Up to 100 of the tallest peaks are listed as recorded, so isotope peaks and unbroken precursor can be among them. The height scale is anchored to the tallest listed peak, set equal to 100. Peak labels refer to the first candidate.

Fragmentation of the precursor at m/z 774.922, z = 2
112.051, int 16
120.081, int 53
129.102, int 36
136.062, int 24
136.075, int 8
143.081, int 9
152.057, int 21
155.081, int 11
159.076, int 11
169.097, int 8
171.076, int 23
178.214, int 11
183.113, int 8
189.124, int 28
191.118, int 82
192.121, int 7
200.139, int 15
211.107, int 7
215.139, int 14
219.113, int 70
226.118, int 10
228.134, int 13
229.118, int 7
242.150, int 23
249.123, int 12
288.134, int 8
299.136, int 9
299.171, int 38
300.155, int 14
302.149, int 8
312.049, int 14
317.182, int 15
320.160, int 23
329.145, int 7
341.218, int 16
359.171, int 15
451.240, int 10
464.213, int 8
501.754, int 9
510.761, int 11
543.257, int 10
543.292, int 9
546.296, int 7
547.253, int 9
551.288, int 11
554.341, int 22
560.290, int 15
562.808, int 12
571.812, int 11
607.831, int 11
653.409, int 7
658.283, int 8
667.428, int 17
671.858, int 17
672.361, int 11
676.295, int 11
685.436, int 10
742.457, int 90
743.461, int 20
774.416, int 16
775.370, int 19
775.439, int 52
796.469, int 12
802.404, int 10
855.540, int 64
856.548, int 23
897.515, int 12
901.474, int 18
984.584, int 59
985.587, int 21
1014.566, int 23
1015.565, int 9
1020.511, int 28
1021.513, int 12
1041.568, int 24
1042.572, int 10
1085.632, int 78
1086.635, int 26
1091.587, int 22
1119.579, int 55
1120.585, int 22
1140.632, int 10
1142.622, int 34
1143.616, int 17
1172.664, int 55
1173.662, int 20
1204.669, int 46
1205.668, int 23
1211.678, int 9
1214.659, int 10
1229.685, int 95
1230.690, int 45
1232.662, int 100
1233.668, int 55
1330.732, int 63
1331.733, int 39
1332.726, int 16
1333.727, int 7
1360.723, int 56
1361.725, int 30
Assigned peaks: y2 (189.124), y3 (317.182), y6 (685.436), y7 (742.457), y8 (855.540), y9 (984.584), y10 (1085.632), y11 (1172.664), y12 (1229.685), y13 (1330.732), b2 (219.113), b3 (320.160), b5 (464.213), b10 (1020.511), b10++ (510.761), b11 (1119.579), b11++ (560.290), b12 (1232.662), b13 (1360.723), y3-H2O (299.171), y3-NH3 (300.155), y12-H2O (1211.678), b3-H2O (302.149), b4-H2O (359.171), b6-H2O (547.253), b7-H2O (676.295), b10-H2O++ (501.754), b11-H2O++ (551.288), b12-H2O (1214.659), b12-H2O++ (607.831), b13-H2O++ (671.858), a2 (191.118), a11 (1091.587), a12 (1204.669), a13 (1332.726), internal TG (159.076), internal QV-CO (200.139), internal QV (228.134), internal IQ (242.150), internal FT (249.123), internal VIQ (341.218), F immonium (120.081), a2 M+1 (192.121), b13-H2O++ M+1 (672.361), y7 M+1 (743.461), y8 M+1 (856.548), y9 M+1 (985.587), b10 M+1 (1021.513), y10 M+1 (1086.635), b11 M+1 (1120.585), y11 M+1 (1173.662), a12 M+1 (1205.668), y12 M+1 (1230.690), b12 M+1 (1233.668), y13 M+1 (1331.733), a13 M+1 (1333.727), b13 M+1 (1361.725)
Candidates, best first:
1) AFTGSTEIGRVIQVA | 0.99
PTMs: none | Monoisotopic mass: 1547.8308 Da | Matched intensity: 74% | Bond coverage: 12 of 14 | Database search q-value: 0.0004 | From protein: Aldehyde dehydrogenase, mitochondrial (ALDH2, P05091) | Residues the ladder does not order: A1-F2, V14-A15

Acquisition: The sample comes from Homo sapiens. Conditions of this sample: extract: HLA-I bound peptides (immunoprecipitation). The peptides went into the measurement without being digested by a protease. Precursors were fragmented using HCD; instrument: Orbitrap Fusion Lumos.